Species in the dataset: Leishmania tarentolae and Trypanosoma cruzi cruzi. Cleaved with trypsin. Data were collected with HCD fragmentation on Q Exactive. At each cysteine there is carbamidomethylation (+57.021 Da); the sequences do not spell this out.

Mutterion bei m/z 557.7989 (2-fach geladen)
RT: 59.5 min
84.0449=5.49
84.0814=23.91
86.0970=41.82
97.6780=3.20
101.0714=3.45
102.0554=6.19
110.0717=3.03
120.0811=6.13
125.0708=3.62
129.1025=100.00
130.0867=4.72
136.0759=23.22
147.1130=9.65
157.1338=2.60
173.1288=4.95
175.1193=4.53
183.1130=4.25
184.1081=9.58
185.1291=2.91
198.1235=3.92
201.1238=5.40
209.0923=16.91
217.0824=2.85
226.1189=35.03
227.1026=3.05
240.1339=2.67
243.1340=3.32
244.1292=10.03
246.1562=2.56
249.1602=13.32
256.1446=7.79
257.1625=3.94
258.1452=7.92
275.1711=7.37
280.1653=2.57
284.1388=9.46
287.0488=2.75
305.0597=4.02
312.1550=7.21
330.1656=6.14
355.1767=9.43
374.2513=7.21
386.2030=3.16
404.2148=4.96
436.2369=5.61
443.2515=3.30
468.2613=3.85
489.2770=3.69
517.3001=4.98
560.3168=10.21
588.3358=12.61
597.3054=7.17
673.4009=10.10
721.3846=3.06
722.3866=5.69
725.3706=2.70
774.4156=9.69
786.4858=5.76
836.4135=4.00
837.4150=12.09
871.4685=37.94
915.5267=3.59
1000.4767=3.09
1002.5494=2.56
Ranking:
* DKPWALEQK (confidence 0.99)
Mods: none; Calculated mass: 1113.5819 Da; Share of listed intensity explained: 61%; Backbone bonds with an ion: 7 of 8; Source protein: Uncharacterized protein (LtaPh_3658400, A0A640L1K6); Position in protein: 272-280; Precursor neutral mass: 1113.583 Da
Peaks accounted for: 84.0449 is immonium E-H2O | 84.0814 is immonium K-NH3 | 86.0970 is immonium L/I | 101.0714 is immonium Q | 102.0554 is immonium E | 129.1025 is y1-H2O | 130.0867 is y1-NH3 | 147.1130 is y1 | 226.1189 is b2-H2O | 227.1026 is b2-NH3 | 244.1292 is b2 | 257.1625 is y2-H2O | 258.1452 is y2-NH3 | 275.1711 is y2 | 355.1767 is internal PWA | 386.2030 is y3-H2O | 404.2148 is y3 | 436.2369 is y7(2+) | 468.2613 is internal PWAL | 517.3001 is y4 | 588.3358 is y5 | 597.3054 is internal PWALE | 774.4156 is y6 | 871.4685 is y7
Likely also present: LSELLADARK, 2+, precursor 558.32. Ions: 201.1238 is b2 | 330.1656 is b3 | 374.2513 is y3 | 443.2515 is b4 | 489.2770 is y4 | 560.3168 is y5 | 673.4009 is y6 | 786.4858 is y7 | 915.5267 is y8